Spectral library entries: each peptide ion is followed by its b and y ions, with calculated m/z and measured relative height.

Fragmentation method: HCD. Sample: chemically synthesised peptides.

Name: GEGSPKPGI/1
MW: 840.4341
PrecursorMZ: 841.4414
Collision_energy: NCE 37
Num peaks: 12
187.071 23 b2
189.123 3 y2
244.093 9 b3
286.176 100 y3
331.125 12 b4
414.271 10 y4
428.178 7 b5
511.324 11 y5
556.273 4 b6
653.325 3 b7
655.377 3 y7
710.347 2 b8

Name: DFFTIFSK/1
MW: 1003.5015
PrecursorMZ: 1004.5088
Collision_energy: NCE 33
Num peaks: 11
147.113 14 y1
234.145 43 y2
263.103 80 b2
381.213 96 y3
410.171 62 b3
494.297 34 y4
511.219 100 b4
595.345 32 y5
624.303 14 b5
742.413 12 y6
889.482 12 y7

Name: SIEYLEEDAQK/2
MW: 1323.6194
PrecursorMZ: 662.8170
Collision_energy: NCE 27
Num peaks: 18
147.113 10 y1
201.123 100 b2
275.171 7 y2
330.166 64 b3
346.208 14 y3
416.706 9 y7++
461.235 20 y4
493.229 19 b4
498.238 3 y8++
562.759 3 y9++
590.278 34 y5
606.313 4 b5
719.321 79 y6
735.356 1 b6
832.405 69 y7
979.425 2 b8
995.468 69 y8
1124.511 80 y9

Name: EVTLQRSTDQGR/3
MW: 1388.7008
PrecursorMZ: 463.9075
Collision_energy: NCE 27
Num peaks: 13
175.119 2 y1
229.118 4 b2
232.140 2 y2
360.199 13 y3
410.207 21 y7++
458.248 1 b8++
474.236 82 y8++
475.226 10 y4
530.778 42 y9++
576.274 2 y5
581.302 100 y10++
630.836 4 y11++
663.306 4 y6

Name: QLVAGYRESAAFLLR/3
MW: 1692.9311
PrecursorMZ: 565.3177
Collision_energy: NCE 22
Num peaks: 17
175.119 1 y1
242.150 14 b2
274.681 3 y4++
288.203 2 y2
310.200 2 y5++
341.218 6 b3
401.287 6 y3
531.806 7 y9++
548.355 11 y4
613.338 11 y10++
619.393 9 y5
641.849 68 y11++
677.367 100 y12++
690.430 3 y6
726.902 71 y13++
777.462 1 y7
783.444 6 y14++

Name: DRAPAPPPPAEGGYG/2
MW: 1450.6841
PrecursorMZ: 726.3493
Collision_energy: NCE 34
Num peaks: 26
239.103 25 y2
272.135 6 b2
296.124 3 y3
343.172 6 b3
353.146 2 y4
353.188 53 b7++
401.714 34 b8++
440.225 3 b4
450.240 11 b9++
482.188 2 y5
485.759 6 b10++
511.262 100 b5
550.280 4 b11++
578.791 5 b12++
607.302 5 b13++
608.315 25 b6
650.278 11 y7
705.368 24 b7
747.331 39 y8
802.421 7 b8
844.384 19 y9
941.436 21 y10
970.510 12 b10
1099.553 13 b11
1156.575 6 b12
1213.596 24 b13